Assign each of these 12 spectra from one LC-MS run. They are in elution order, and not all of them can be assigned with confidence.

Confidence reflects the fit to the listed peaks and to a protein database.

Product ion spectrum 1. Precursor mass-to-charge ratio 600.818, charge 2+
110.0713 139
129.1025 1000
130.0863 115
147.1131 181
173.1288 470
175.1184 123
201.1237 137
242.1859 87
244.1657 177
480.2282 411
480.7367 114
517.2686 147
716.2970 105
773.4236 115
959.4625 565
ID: KLPQEMETPK
Reliability: strong
Backbone bonds with an ion: 3 of 9
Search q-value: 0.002
From protein: Dynamin-related protein 1E (A0A3Q7EJ96)
Location: 446-455
Organism: Solanum lycopersicum
Labelled peaks: 129.1025 = y1-H2O, 130.0863 = y1-NH3, 147.1131 = y1, 242.1859 = b2, 244.1657 = y2, 480.2282 = y8 2+, 716.2970 = internal-PQEMET

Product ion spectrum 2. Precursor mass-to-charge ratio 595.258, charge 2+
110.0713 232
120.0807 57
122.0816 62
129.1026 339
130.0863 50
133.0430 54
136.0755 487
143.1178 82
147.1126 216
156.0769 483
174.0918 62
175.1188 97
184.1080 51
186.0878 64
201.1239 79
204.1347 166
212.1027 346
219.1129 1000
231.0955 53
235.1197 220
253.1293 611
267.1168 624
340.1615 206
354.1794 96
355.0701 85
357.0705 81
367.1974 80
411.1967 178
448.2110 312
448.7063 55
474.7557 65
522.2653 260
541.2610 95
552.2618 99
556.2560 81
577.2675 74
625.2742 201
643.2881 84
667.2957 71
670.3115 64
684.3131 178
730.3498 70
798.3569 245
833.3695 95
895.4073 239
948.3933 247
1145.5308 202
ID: unknown

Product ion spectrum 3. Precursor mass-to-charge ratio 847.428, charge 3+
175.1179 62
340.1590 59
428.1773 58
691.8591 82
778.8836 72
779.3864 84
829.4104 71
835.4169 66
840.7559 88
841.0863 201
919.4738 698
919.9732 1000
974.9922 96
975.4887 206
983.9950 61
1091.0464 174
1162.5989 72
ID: not identified

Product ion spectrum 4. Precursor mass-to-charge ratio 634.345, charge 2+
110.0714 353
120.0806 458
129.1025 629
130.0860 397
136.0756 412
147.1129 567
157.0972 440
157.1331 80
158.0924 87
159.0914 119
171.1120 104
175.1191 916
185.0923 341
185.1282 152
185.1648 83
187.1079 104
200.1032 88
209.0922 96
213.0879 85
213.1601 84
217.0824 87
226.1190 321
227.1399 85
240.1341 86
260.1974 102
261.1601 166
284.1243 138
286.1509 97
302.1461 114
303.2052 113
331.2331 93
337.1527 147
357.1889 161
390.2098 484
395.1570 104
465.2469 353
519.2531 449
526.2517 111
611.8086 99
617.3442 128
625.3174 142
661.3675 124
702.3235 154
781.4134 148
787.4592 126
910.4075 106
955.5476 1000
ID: SPQPADIEVAIK
Reliability: moderate
Labelled peaks: 129.1025 = y1-H2O, 130.0860 = y1-NH3, 147.1129 = y1, 157.0972 = a2, 185.0923 = b2, 260.1974 = y2, 284.1243 = internal-PAD, 331.2331 = y3, 526.2517 = internal-PADIE, 625.3174 = internal-PADIEV, 787.4592 = y7, 955.5476 = y9

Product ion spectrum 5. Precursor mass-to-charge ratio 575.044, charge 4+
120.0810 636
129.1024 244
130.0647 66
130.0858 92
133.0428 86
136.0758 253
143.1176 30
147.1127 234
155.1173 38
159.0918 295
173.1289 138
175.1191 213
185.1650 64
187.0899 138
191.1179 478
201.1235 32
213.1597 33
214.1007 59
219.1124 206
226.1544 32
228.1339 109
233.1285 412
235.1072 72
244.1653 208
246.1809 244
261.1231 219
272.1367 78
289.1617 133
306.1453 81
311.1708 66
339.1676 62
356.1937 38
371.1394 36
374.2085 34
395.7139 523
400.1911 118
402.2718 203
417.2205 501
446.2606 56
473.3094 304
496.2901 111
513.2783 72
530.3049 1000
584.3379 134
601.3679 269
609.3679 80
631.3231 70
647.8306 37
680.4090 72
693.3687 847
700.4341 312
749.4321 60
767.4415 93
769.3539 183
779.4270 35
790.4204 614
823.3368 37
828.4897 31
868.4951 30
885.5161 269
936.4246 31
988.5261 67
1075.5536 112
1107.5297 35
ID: LNQGLSDQIHDQEFANNILK
Reliability: strong
Backbone bonds with an ion: 5 of 19
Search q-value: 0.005
From protein: RING-type E3 ubiquitin transferase (A0A3Q7I6W5)
Location: 157-176
Organism: Solanum lycopersicum
Labelled peaks: 120.0810 = Imm-F, 129.1024 = y1-H2O, 130.0858 = y1-NH3, 147.1127 = y1, 228.1339 = b2, 244.1653 = y4 2+, 339.1676 = b3-NH3, 356.1937 = b3, 584.3379 = y5-NH3, 601.3679 = y5

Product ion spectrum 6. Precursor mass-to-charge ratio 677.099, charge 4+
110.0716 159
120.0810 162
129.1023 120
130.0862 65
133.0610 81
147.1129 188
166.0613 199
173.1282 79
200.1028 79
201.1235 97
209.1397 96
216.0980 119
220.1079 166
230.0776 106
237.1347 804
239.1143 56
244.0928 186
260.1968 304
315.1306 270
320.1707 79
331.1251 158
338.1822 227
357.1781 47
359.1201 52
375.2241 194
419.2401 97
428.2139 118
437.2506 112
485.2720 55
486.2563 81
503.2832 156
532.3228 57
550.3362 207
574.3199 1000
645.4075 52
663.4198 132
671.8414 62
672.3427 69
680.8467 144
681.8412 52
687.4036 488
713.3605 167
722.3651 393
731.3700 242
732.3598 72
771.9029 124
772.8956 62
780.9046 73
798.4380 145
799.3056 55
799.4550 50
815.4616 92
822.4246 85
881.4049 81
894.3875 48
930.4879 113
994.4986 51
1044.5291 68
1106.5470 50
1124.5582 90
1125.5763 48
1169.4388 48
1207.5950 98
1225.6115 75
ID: VHTVLISTQHDETVTNDQIAQDLK
Reliability: very strong
Backbone bonds with an ion: 17 of 23
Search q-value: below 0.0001
From protein: S-adenosylmethionine synthase 3 (SAM3, P43282)
Location: 188-211
Organism: Solanum lycopersicum
Labelled peaks: 110.0716 = Imm-H, 129.1023 = y1-H2O, 130.0862 = y1-NH3, 147.1129 = y1, 173.1282 = internal-TV-CO, 200.1028 = internal-AQ, 201.1235 = internal-TV, 209.1397 = a2, 216.0980 = internal-TN, 230.0776 = internal-ND, 237.1347 = b2, 239.1143 = internal-HT, 244.0928 = internal-DQ, 260.1968 = y2, 315.1306 = internal-AQD, 320.1707 = b3-H2O, 331.1251 = internal-TND, 338.1822 = b3, 357.1781 = internal-DQI, 375.2241 = y3, 419.2401 = b4-H2O, 428.2139 = internal-DQIA, 437.2506 = b4, 485.2720 = y4-H2O, 486.2563 = y4-NH3, 503.2832 = y4, 532.3228 = b5-H2O, 550.3362 = b5, 574.3199 = y5, 645.4075 = b6-H2O, 663.4198 = b6, 671.8414 = b12-H2O 2+, 672.3427 = b12-H2O 2+ 13C, 680.8467 = b12 2+, 687.4036 = y6, 722.3651 = b13-H2O 2+, 731.3700 = b13 2+, 771.9029 = b14-H2O 2+, 780.9046 = b14 2+, 798.4380 = y7-NH3, 815.4616 = y7, 822.4246 = b15-H2O 2+, 930.4879 = y8, 1044.5291 = y9

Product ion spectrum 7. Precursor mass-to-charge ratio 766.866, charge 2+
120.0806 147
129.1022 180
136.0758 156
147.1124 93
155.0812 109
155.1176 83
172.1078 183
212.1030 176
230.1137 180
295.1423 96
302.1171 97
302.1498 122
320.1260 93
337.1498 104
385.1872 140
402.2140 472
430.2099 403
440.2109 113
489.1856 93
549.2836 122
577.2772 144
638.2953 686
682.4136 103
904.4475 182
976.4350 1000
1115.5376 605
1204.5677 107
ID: GATVDIPLDGSNDMK
Reliability: strong
Backbone bonds with an ion: 4 of 14
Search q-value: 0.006
From protein: Secretory carrier-associated membrane protein (LOC101259455, A0A3Q7HCP6)
Location: 46-60
Organism: Solanum lycopersicum
Labelled peaks: 129.1022 = y1-H2O, 147.1124 = y1, 212.1030 = b3-H2O, 230.1137 = b3, 976.4350 = y9, 1204.5677 = y11

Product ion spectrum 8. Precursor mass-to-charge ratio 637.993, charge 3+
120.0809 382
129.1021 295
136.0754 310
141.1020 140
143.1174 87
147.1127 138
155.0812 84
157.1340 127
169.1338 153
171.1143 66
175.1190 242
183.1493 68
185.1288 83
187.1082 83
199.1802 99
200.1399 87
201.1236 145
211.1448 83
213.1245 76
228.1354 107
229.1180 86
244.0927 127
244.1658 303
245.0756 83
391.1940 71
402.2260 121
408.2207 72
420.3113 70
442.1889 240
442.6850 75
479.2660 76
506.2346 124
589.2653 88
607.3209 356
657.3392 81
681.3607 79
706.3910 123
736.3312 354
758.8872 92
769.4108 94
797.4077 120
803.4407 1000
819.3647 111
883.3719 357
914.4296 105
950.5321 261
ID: LAM[Oxidation]QEFM[Oxidation]ILPVGAANFK
Reliability: very strong
Backbone bonds with an ion: 10 of 16
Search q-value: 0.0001
From protein: Enolase (PGH1, P26300)
Location: 168-184
Organism: Solanum lycopersicum
Labelled peaks: 120.0809 = Imm-F, 129.1021 = y1-H2O, 147.1127 = y1, 157.1340 = a2, 183.1493 = internal-LP-CO, 185.1288 = b2, 211.1448 = internal-LP, 228.1354 = internal-VGA, 391.1940 = y3-NH3, 402.2260 = y8 2+, 408.2207 = y3, 479.2660 = y4, 589.2653 = b5, 607.3209 = y6, 706.3910 = y7, 736.3312 = b6, 803.4407 = y8, 883.3719 = b7

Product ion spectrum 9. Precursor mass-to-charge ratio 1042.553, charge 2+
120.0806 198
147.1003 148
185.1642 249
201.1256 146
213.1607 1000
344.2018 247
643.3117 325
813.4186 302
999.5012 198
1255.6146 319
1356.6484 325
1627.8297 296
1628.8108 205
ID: IVMIGTLTGAQWGIYDAFK
Reliability: strong
Backbone bonds with an ion: 7 of 18
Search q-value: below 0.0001
From protein: Phosphorus transporter (LOC101258422, K4BDP2)
Location: 316-334
Organism: Solanum lycopersicum
Labelled peaks: 120.0806 = Imm-F, 185.1642 = a2, 213.1607 = b2, 344.2018 = b3, 643.3117 = y5, 813.4186 = y7, 999.5012 = y8, 1255.6146 = y11, 1627.8297 = y15

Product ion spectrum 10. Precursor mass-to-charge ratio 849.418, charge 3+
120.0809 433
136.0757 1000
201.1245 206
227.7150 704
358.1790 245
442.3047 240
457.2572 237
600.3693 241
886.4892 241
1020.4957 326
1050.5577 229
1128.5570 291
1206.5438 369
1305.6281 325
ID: TDFTIAHYAGEVLYQSDLFLDK
Reliability: weak
Labelled peaks: 120.0809 = Imm-F, 136.0757 = Imm-Y, 1020.4957 = b9, 1128.5570 = y9, 1206.5438 = b11, 1305.6281 = b12

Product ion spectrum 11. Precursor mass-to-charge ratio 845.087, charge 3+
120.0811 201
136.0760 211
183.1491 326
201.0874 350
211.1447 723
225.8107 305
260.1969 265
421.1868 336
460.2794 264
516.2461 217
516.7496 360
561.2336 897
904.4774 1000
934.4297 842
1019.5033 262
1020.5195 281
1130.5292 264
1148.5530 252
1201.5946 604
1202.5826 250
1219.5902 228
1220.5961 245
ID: unidentified

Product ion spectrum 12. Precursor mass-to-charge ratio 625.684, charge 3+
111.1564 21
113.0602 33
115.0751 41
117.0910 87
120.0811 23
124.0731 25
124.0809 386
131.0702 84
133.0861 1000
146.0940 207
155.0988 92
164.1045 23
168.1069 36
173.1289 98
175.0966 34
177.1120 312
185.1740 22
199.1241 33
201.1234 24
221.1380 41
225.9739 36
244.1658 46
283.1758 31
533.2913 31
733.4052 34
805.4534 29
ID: SLSDLISELIASISTTPK
Reliability: weak
Labelled peaks: 164.1045 = y3-H2O 2+, 173.1289 = a2, 201.1234 = b2, 244.1658 = y2, 533.2913 = y5, 733.4052 = y7

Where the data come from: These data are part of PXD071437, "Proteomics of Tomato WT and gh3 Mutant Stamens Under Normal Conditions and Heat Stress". The sample is from Solanum lycopersicum. Recorded for this sample: strain: Micro-Tom; material: stamens from 10 mm floral buds. The digesting enzyme was trypsin. The measurements were made on Q Exactive.